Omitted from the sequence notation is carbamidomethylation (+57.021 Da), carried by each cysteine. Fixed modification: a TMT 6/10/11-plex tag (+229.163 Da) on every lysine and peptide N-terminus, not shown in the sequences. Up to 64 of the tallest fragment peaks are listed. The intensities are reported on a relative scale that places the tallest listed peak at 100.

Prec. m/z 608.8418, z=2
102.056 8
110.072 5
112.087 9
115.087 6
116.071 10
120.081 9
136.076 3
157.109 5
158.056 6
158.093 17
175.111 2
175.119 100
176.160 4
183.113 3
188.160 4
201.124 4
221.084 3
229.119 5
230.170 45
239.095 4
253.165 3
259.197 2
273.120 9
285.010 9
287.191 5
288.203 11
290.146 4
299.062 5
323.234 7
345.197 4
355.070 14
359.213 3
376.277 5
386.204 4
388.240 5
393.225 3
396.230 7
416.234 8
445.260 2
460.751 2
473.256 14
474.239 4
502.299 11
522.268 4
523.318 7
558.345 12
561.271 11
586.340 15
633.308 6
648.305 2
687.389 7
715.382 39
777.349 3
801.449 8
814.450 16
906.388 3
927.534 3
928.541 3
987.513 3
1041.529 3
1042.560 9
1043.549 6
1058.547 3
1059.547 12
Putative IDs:
* GEGIEVLDR (prob. 0.99)
Modifications: only the fixed ones
Explained intensity: 65%
Backbone bonds with an ion: 8 of 8
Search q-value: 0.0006
Measured neutral mass: 1215.669 Da
Residues the ladder does not order: none
Annotated peaks:
102.056 8 Imm-E
110.072 5 none
112.087 9 Imm-R-NH3
115.087 6 none
116.071 10 none
120.081 9 none
136.076 3 none
157.109 5 y1-H2O
158.056 6 none
158.093 17 y1-NH3
175.111 2 none
175.119 100 y1
176.160 4 none
183.113 3 none
188.160 4 none
201.124 4 int EV-CO
221.084 3 none
229.119 5 int EV
230.170 45 cleaved tag
239.095 4 none
253.165 3 none
259.197 2 a1
273.120 9 y2-NH3
285.010 9 none
287.191 5 b1
288.203 11 none
290.146 4 y2
299.062 5 none
323.234 7 none
345.197 4 none
355.070 14 none
359.213 3 none
376.277 5 none
386.204 4 y3-NH3
388.240 5 a2
393.225 3 none
396.230 7 none
416.234 8 b2
445.260 2 a3
460.751 2 none
473.256 14 b3
474.239 4 none
502.299 11 y4
522.268 4 none
523.318 7 none
558.345 12 a4
561.271 11 none
586.340 15 b4
633.308 6 none
648.305 2 none
687.389 7 a5
715.382 39 b5
777.349 3 none
801.449 8 y7
814.450 16 b6
906.388 3 none
927.534 3 b7
928.541 3 b7 isotope
987.513 3 none
1041.529 3 none
1042.560 9 b8
1043.549 6 none
1058.547 3 none
1059.547 12 none

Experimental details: Source organism: Mus musculus. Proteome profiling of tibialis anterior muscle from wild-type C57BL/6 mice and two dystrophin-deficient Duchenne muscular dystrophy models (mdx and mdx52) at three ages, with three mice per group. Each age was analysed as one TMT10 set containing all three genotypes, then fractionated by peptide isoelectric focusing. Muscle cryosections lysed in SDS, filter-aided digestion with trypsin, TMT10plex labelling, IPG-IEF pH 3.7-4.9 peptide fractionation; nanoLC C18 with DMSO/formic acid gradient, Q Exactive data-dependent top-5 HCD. Enzyme: trypsin. Note that the data were acquired on Q Exactive with HCD fragmentation.